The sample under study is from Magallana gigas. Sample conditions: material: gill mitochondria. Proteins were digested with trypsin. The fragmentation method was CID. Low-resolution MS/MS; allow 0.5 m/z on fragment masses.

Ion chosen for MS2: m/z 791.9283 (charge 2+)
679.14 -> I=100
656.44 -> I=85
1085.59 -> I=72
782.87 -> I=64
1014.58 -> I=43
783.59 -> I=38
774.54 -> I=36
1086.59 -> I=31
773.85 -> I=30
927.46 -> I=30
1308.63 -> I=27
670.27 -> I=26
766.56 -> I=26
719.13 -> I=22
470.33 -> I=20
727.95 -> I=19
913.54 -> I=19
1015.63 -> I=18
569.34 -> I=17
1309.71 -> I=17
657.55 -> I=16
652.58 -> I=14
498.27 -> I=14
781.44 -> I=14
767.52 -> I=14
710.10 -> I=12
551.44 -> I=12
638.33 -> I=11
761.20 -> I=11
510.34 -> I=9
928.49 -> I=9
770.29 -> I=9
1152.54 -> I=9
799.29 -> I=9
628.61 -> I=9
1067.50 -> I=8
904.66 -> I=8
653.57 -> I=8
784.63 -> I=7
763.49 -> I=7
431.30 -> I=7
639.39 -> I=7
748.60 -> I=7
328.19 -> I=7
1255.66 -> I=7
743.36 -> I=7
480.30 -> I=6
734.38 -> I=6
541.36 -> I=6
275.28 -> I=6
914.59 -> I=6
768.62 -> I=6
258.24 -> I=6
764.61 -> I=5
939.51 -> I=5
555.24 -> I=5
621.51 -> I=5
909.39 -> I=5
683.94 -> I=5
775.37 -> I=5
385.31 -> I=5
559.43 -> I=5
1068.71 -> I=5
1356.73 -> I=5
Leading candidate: PETGIATEKPQGVQK (confidence 0.99)
Modifications: none; Elemental formula: C68H115N19O24; Monoisotopic mass: 1581.8362 Da; Mass error: +3.7 ppm; Share of listed intensity explained: 72%; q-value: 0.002; Specificity: one end was not made by the enzyme; Stretches of unproven order: G12-V13
Assignments: 679.14 (y13++); 656.44 (y6); 1085.59 (y10); 782.87 (precursor-H2O++); 1014.58 (y9); 1086.59 (y10 iso1); 927.46 (b9); 1308.63 (b13); 670.27 (b7); 719.13 (b14++); 470.33 (a5); 913.54 (y8); 1015.63 (y9 iso1); 569.34 (b6); 1309.71 (b13 iso1); 657.55 (y6 iso1); 498.27 (b5); 781.44 (b8-H2O); 551.44 (b6-H2O); 638.33 (y6-H2O); 928.49 (b9 iso1); 1152.54 (b11); 799.29 (b8); 628.61 (y12++); 1067.50 (y10-H2O); 431.30 (y4); 328.19 (b3); 1255.66 (y12); 743.36 (y14++); 480.30 (b5-H2O); 734.38 (y14-H2O++); 275.28 (y2); 914.59 (y8 iso1); 258.24 (y2-NH3); 909.39 (b9-H2O); 385.31 (b4); 559.43 (y5); 1356.73 (y13)